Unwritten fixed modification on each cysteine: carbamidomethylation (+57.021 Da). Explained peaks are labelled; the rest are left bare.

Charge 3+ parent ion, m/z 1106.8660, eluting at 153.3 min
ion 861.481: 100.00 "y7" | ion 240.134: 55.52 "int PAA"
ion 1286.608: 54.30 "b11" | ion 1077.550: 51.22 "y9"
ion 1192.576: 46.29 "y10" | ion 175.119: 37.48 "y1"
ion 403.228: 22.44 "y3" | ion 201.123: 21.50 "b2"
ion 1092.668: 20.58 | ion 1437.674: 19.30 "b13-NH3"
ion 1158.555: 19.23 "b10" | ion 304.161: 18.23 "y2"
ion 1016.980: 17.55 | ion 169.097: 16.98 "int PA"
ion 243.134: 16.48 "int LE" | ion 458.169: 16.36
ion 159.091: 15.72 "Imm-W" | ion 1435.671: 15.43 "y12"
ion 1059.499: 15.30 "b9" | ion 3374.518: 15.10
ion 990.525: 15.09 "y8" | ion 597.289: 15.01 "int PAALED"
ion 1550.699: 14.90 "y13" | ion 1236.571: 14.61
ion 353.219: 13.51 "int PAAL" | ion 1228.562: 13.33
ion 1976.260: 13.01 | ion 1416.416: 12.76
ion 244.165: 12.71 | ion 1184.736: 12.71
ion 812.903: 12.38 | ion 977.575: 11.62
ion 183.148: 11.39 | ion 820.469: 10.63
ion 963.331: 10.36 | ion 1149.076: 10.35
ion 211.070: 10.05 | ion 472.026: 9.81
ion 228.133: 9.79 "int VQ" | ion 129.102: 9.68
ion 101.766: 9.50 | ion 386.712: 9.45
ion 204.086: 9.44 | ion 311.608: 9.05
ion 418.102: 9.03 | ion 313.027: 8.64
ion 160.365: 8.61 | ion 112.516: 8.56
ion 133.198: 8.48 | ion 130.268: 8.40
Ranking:
1. TVCIYGHLDVQPAALEDGWDSEPFTLVER selected as M+1 | 90%
Explained intensity: 64% | Bond coverage: 13 of 28 | From protein: Cytosolic non-specific dipeptidase (CNDP2, Q96KP4) | Protein positions: 93-121 | Precursor neutral mass: 3317.576 Da (M+1 peak) | Order taken from the database: T1-V2, C3-D9, P12-E16, G18-W19, P23-L26

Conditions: The biological source of the sample is Homo sapiens. Conditions of this sample: method: strong cation exchange fractionation; extract: strong cation exchange peptide fraction; fraction: SCX fraction X. Proteins were proteolysed with trypsin. The peptide ions were fragmented by HCD.